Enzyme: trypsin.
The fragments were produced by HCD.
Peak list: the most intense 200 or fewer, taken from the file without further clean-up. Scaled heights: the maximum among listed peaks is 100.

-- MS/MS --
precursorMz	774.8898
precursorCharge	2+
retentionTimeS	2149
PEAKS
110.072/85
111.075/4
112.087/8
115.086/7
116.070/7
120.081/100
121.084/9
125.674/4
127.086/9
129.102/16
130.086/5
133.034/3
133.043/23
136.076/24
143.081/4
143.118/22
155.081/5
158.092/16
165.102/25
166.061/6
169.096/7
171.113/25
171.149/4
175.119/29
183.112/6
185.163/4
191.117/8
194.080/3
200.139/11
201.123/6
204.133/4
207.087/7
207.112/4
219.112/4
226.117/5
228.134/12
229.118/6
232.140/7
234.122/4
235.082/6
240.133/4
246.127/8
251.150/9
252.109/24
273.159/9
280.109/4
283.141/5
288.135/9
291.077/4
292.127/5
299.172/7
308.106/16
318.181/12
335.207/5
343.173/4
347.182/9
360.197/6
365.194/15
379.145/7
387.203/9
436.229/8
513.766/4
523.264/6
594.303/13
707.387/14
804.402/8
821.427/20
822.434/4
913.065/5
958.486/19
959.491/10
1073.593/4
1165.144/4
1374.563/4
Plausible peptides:
1. VAFC[Carbamidomethyl]IHNIAYQGR	90%
2. VAFC[Carbamidomethyl]LHNIAYQGR	5%
Mass alone cannot separate the I and L versions.
PTMs: carbamidomethylation on C4 | Molecular formula: C69H105N21O18S | Calculated monoisotopic mass: 1547.7667 Da | Error: -1.1 ppm | Cleavages seen: 10 of 12 | Precursor neutral mass: 1547.765 Da
Explained peaks (top candidate): y1 175.119 | y2 232.140 | y3 360.197 | y4 523.264 | y5 594.303 | y6 707.387 | y7 821.427 | y8 958.486 | b2 171.113 | b3 318.181 | b9^2 513.766 | y1-NH3 158.092 | y3-NH3 343.173 | y7-NH3 804.402 | a2 143.118 | internal AF-CO 191.117 | internal NI-CO 200.139 | internal AF 219.112 | internal NI 228.134 | internal IH 251.150 | internal HN 252.109 | internal YQ 292.127 | internal NIA 299.172 | internal FC[Carbamidomethyl] 308.106 | internal IHN 365.194 | internal AFC[Carbamidomethyl] 379.145 | internal HNIA 436.229 | Imm-H 110.072 | Imm-R-NH3 112.087 | Imm-F 120.081 | Imm-C(cam) 133.043 | Imm-Y 136.076 | Imm-H+i 111.075 | Imm-F+i 121.084 | y7+i 822.434 | y8+i 959.491